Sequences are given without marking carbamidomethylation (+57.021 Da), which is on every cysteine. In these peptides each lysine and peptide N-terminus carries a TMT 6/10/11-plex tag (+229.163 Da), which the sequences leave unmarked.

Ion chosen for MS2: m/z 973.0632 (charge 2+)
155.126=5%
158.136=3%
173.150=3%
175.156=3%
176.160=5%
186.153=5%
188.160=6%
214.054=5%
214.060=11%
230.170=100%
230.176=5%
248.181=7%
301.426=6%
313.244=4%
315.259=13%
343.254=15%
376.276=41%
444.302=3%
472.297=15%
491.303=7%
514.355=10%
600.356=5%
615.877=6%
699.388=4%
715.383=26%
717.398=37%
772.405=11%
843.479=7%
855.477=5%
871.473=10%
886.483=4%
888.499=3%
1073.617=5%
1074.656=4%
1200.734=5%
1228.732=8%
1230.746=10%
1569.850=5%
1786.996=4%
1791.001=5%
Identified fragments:
whole tag: 230.170
a1: 315.259
b1: 343.254
y1: 376.276
a2: 444.302
b2: 472.297
y2: 491.303
internal GVK: 514.355
b3: 600.356
y7(2+): 615.877
y4-H2O: 699.388
b4: 715.383
y4: 717.398
b5: 772.405
a6: 843.479
b6: 871.473
y5: 1074.656
a7: 1200.734
b7: 1228.732
y7: 1230.746
b10: 1569.850
Possible peptides:
#1 IEQDGVKPEDK (confidence 0.99)
PTMs: only the fixed ones
Precursor error: -0.9 ppm
Cleavages seen: 9 of 10
Protein: Neuromodulin (Gap43, P06837)
Species: Mus musculus

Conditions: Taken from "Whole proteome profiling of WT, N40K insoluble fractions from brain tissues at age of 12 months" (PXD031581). The sample comes from Mus musculus. Recorded for this sample: run type: fraction series; material: hippocampus; time: 12 months of age; extract: RIPA-insoluble fraction (8 M urea, 2% SDS); tmt mix: wild type and N40K transgenic; fraction: 32. Digested with trypsin. The instrument in this experiment was Q Exactive HF; ions were fragmented by HCD.